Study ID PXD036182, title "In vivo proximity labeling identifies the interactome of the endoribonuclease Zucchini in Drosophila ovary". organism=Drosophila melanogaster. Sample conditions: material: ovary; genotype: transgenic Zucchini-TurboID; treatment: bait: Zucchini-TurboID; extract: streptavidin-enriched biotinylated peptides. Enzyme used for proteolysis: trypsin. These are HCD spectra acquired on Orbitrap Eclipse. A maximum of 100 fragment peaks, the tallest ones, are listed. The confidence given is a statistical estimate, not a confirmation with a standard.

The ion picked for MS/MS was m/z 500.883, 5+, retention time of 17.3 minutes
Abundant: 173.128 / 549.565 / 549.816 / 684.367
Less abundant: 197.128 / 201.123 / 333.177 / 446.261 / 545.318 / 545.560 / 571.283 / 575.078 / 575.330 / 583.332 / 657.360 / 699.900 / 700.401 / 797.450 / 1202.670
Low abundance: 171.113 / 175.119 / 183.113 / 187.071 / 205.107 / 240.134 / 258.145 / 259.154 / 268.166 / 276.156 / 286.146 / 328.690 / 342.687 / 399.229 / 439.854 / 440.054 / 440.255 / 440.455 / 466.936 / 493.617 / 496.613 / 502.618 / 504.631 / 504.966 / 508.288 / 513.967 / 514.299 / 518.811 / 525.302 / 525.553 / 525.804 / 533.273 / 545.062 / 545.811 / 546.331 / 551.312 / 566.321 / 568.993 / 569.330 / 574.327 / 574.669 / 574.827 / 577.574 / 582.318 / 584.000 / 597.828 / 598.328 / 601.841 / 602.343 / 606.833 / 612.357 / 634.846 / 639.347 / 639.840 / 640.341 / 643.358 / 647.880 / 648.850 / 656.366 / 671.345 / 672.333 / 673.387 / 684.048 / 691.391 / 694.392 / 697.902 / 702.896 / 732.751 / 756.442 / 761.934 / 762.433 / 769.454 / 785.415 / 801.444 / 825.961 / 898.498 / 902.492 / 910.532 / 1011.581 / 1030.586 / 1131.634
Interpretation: [+57.0215]-VTPSRTEIIIMATKTQQVLGEK, probability 55%
Neutral mass: 2499.379 Da
Marked peaks:
240.13,b2-H2O
258.15,b2
276.16,y2
333.18,y3
446.26,y4
566.32,y10++
575.33,b10-H2O++
598.33,b5
601.84,y11++
602.34,y11++ isotope
656.37,y6-NH3
673.39,y6
801.44,y7
902.49,y8
1030.59,y9
1131.63,y10
1202.67,y11